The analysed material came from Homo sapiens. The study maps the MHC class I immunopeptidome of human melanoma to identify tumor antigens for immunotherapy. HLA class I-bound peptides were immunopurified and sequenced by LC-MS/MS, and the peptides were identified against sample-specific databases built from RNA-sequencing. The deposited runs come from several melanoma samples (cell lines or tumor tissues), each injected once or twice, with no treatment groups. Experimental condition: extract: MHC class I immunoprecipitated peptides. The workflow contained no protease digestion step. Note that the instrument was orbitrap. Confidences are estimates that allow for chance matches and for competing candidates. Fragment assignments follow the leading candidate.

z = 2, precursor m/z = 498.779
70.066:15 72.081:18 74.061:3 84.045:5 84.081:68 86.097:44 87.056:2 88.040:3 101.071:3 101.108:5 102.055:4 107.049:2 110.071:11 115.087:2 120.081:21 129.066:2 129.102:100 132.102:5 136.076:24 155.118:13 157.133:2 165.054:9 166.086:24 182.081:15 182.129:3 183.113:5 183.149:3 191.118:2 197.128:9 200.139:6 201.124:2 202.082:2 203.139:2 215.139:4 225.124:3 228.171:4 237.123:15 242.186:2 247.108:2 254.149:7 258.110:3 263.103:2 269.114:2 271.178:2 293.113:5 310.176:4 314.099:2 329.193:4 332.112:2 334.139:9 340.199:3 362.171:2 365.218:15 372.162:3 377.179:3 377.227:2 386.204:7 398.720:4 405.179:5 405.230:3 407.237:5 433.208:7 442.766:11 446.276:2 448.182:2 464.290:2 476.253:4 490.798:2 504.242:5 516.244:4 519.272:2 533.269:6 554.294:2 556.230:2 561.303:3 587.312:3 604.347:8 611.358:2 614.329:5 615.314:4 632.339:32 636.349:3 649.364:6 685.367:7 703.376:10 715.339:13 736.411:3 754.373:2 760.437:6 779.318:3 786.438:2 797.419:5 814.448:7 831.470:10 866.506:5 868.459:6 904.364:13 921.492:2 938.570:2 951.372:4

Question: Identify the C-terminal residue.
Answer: F, that is, phenylalanine.

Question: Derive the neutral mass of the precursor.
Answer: (m/z − 1.00728) × 2 = 995.543 Da.

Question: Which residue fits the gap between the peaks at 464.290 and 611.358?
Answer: The gap comes to 147.068. The residue that fits is phenylalanine (F), residue mass 147.068.

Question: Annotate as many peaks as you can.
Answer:
y1 +F	166.086
y2 +A	237.123
y3 +K	365.218
y4 +V	464.290
y5 +F	611.358
y7 +AD	797.419
y8 +A	868.459
b2 +KA	200.139
b3 +A	271.178
b4 +D	386.204
b5 +F	533.269
b6 +V	632.339
b7 +K	760.437
b8 +A	831.470
y4-H2O	446.276
b2-H2O	182.129
b2-NH3	183.113
b3-NH3	254.149
b5-NH3	516.244
b6-H2O	614.329
b6-NH3	615.314
b8-NH3	814.448
b8-H2O++	407.237
a1	101.108
a6	604.347
int AAD	258.110
int ADF	334.139
int DFV	362.171
int AADF	405.179
int ADFV	433.208
imm. V	72.081
imm. K-NH3	84.081
imm. D	88.040
imm. F	120.081

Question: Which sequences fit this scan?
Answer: KAADFVKAF
Match confidence: 0.99
Other possibilities: nothing close

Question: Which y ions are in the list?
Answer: y1, y2, y3, y4, y5, y7 and y8.

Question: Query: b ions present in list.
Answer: b2, b3, b4, b5, b6, b7 and b8.

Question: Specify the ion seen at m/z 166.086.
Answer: m/z 166.086 corresponds to y1, i.e. the last residue (F), charge 1+.

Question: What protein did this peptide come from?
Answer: RNA-binding protein PNO1 (PNO1, Q9NRX1), residues 132 to 140.